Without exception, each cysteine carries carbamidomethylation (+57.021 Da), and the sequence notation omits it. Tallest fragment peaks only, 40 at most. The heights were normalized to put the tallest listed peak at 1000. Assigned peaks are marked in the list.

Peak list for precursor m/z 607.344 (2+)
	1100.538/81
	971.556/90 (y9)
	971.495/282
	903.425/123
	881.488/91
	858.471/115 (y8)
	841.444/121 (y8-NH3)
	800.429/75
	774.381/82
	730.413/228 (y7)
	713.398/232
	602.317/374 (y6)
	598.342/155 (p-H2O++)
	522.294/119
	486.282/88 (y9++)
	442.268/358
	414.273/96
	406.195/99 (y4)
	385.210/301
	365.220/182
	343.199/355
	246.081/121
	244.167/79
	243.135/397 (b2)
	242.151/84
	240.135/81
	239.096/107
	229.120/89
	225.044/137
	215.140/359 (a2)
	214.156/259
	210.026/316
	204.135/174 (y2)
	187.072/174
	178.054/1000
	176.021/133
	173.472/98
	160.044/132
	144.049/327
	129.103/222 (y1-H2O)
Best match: ELIQKPVSN(+0.98)GK, probability 95%
Mods: deamidation on N9 | Calculated monoisotopic mass: 1212.6714 Da | Share of listed intensity explained: 31% | Backbone bonds with an ion: 6 of 10 | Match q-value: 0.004 | Protein match: Trehalose synthase (treT, A0A6G7GT72) | Neutral mass: 1212.673 Da | Residues whose order the peaks leave open: E1-L2, P6-V7, S8-N9, G10-K11

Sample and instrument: The sample is from Candidatus Kuenenia stuttgartensis. The sample: run type: fraction series; strain: CSTR1; material: cell extract; extract: size exclusion fraction F17 (0.5 mL); fraction: F17. The digest was prepared with trypsin. Measured on Orbitrap Fusion (HCD).